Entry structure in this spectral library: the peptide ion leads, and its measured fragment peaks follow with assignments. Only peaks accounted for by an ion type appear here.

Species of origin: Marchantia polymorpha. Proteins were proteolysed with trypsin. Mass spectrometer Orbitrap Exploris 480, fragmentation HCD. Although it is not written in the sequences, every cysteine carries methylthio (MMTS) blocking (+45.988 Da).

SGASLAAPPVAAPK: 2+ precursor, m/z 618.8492
145.060 19 b2
147.113 3 y1
159.076 4 AS internal
169.097 3 AP internal
173.128 8 SL-CO internal
185.128 3 LA internal
198.087 5 b3-H2O
201.123 8 SL internal
216.098 21 b3
226.155 3 y2-H2O
244.165 14 y2
254.150 5 ASL-H2O internal
272.160 7 ASL internal
275.135 3 a4
285.119 25 b4-H2O
294.181 9 PPV internal
298.176 3 y3-NH3
303.129 14 b4
315.202 9 y3
339.202 4 PVAA internal
340.210 5 y7^2
343.197 3 ASLA internal
365.218 14 APPV internal
386.239 8 y4
388.218 7 a5
398.203 13 b5-H2O
416.213 5 b5
436.255 41 PPVAA internal
469.240 10 b6-H2O
487.250 5 b6
540.277 4 b7-H2O
582.360 8 y6
679.412 100 y7
750.449 38 y8
821.487 46 y9
934.570 9 y10
1021.603 6 y11
Conf.: 99%